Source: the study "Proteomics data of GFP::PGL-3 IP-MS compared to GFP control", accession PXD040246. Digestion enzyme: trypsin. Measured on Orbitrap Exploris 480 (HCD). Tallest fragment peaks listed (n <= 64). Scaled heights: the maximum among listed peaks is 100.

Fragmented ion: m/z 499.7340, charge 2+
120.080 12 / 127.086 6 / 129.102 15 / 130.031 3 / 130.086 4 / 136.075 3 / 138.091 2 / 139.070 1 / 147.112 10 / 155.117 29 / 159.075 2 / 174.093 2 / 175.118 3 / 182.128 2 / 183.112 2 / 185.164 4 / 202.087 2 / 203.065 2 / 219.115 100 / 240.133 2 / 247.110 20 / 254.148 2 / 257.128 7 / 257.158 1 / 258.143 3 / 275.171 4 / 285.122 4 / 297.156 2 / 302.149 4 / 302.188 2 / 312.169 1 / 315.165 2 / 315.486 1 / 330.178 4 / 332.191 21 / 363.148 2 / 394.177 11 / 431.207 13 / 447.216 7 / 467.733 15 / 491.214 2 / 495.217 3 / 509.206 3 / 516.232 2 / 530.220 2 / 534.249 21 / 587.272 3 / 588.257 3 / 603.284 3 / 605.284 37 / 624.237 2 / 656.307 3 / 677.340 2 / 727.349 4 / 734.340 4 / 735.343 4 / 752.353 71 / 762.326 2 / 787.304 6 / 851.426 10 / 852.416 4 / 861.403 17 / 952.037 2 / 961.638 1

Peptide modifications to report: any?
Yes. Modification entry: oxidation on M1.

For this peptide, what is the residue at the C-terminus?
Residue: lysine (K).

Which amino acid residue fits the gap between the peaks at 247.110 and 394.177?
Peak-to-peak difference 147.067; matches phenylalanine (F), residue mass 147.068.

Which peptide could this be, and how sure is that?
M[Oxidation]VFASDGQK
Confidence: 0.99
Alternatives: none in contention

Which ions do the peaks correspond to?
  219.115 a2
  752.353 y7
  605.284 y6
  332.191 y3
  534.249 y5
  247.110 b2
  467.733 precursor-CH4SO^2+
  129.102 y1-H2O
  120.080 F immonium
  394.177 b3
  147.112 y1
  851.426 y8
  447.216 y4
  330.178 b3-CH4SO
  130.086 y1-NH3
  734.340 y7-H2O
  275.171 y2
  587.272 y6-H2O
  588.257 y6-NH3
  258.143 y2-NH3
  491.214 precursor-NH3^2+
  183.112 b2-CH4SO
  159.075 internal AS
  315.165 y3-NH3
  203.065 internal SD
  257.158 y2-H2O

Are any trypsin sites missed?
No, none.